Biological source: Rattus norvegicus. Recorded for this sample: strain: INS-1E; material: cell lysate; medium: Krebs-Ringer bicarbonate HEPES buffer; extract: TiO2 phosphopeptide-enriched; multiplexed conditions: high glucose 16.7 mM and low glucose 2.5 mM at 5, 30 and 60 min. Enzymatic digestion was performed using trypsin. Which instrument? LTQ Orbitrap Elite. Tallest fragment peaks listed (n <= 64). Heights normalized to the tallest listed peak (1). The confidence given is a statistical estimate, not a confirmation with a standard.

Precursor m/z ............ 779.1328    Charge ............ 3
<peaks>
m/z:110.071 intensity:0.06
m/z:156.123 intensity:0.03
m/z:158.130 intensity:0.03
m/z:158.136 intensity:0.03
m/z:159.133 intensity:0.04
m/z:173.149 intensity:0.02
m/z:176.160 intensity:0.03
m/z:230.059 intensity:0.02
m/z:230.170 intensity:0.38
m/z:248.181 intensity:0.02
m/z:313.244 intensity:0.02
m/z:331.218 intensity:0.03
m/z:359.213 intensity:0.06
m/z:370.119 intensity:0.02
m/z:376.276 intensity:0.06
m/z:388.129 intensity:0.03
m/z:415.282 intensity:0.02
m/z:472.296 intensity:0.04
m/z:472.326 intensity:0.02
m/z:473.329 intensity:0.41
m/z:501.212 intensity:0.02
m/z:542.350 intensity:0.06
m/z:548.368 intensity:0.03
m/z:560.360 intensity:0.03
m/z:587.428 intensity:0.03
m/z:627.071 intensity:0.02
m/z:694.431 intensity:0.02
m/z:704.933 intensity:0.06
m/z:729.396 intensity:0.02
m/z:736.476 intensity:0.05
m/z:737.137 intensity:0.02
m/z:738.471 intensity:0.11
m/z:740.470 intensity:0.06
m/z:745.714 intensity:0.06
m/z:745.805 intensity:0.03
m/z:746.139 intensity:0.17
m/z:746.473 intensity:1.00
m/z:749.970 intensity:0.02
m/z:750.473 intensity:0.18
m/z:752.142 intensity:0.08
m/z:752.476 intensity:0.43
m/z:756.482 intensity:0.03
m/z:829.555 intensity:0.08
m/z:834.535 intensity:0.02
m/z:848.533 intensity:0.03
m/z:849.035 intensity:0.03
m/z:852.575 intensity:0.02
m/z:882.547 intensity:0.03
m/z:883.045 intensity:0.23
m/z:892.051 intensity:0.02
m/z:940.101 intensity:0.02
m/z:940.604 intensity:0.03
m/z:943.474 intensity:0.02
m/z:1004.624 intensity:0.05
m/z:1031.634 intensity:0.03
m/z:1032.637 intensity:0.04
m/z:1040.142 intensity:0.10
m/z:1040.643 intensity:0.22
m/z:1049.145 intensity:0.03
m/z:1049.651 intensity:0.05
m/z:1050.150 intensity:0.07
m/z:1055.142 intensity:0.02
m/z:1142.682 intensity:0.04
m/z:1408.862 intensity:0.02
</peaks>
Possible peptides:
  [+229.1629]-EIK[+229.1629]PSEK[+229.1629]PVS[+79.9663]PK[+229.1629] (99%)
Calculated mass: 2334.3735 Da
Mass error: +1.3 ppm
Share of listed intensity explained: 57%
Species: Rattus norvegicus
Peak annotations:
376.276	y1
473.329	y2
359.213	b1
472.296	b2
829.555	b3
415.282	b3++
1142.682	b6
750.473	b7++
848.533	b9++
542.350	y3-H3PO4
738.471	y5-H3PO4
548.368	y6-H3PO4++
1408.862	y9-H3PO4
704.933	y9-H3PO4++
940.101	y11-H3PO4++
883.045	b10-H3PO4++
331.218	a1
746.473	precursor-H3PO4+++
230.170	intact tag
849.035	b9++ isotope
940.604	y11-H3PO4++ isotope